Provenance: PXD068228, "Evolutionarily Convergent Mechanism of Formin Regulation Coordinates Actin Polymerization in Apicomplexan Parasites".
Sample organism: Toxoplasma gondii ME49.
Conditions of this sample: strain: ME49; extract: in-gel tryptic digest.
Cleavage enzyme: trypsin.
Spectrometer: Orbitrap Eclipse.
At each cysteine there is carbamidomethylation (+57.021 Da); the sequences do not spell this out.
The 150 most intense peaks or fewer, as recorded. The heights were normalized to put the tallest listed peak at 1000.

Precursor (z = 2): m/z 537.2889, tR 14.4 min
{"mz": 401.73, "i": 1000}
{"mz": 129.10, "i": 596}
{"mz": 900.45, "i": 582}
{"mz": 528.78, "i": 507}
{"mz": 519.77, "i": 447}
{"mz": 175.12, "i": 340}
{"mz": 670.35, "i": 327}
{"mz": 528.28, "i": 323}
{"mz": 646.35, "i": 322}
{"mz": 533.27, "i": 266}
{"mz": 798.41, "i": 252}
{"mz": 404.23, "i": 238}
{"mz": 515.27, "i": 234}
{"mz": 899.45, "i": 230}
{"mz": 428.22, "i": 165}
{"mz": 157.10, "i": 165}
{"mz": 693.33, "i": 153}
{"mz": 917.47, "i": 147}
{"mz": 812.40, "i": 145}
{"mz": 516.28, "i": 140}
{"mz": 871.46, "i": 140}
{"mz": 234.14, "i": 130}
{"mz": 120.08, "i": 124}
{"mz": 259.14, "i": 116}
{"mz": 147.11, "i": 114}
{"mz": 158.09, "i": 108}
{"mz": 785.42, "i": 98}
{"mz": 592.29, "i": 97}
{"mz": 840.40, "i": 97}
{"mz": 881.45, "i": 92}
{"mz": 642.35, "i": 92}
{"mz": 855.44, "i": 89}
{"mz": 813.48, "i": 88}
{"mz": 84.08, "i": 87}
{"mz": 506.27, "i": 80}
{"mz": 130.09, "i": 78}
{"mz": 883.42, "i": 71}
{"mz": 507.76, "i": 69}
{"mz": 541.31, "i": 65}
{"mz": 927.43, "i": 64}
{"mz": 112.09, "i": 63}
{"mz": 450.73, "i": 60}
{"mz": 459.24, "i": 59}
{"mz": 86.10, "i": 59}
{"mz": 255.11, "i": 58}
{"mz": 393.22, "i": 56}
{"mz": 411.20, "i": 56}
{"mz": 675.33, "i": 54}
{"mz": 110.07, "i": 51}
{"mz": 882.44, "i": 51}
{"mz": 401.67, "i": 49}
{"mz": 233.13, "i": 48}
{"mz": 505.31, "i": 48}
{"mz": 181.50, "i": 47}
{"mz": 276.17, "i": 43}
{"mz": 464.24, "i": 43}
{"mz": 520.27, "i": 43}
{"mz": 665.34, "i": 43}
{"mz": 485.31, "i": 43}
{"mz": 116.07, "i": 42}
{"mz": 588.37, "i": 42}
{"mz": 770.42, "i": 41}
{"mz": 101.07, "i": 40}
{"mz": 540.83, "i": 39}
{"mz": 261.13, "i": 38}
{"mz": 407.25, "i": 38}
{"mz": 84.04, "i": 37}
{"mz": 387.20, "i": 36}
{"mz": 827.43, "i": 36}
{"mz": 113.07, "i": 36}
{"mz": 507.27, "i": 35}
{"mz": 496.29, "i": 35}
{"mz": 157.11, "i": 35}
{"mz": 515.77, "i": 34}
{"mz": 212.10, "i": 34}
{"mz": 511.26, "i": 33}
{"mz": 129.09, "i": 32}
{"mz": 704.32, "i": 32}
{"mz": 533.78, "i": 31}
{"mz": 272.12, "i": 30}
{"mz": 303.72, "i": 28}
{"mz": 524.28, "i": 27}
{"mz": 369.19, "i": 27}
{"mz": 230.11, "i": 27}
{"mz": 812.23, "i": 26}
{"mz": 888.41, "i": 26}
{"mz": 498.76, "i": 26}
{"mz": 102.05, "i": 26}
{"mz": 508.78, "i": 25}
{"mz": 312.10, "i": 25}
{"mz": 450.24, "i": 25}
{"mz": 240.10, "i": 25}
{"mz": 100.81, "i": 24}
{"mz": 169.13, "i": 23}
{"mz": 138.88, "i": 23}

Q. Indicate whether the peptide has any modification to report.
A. Negative.

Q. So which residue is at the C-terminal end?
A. R = arginine.

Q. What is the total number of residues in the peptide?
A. It contains 9 residues.

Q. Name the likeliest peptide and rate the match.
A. GVDRLEQTR
Posterior probability: 99%

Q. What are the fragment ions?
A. 84.04 Imm-E-H2O; 86.10 Imm-L/I; 101.07 Imm-Q; 102.05 Imm-E; 112.09 Imm-R-NH3; 129.10 a2+; 157.10 b2+; 157.11 y1-H2O+; 158.09 y1-NH3+; 175.12 y1+; 212.10 int(QT-H2O); 230.11 int(QT); 259.14 y2-NH3+; 272.12 b3+; 276.17 y2+; 387.20 y3-NH3+; 393.22 y6-NH3++; 401.73 y6++; 404.23 y3+; 411.20 b4-NH3+; 428.22 b4+; 450.24 b8++; 450.73 y7-NH3++; 459.24 y7++; 508.78 y8++; 524.28 b5-NH3+; 528.28 precursor-H2O++; 528.78 precursor-NH3++; 533.27 y4+; 541.31 b5+; 642.35 a6+; 646.35 y5+; 670.35 b6+; 770.42 a7+; 785.42 y6-NH3+; 798.41 b7+; 871.46 a8+; 881.45 b8-H2O+; 899.45 b8+; 900.45 y7-NH3+

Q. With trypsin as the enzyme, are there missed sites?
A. The count is 1, after R4.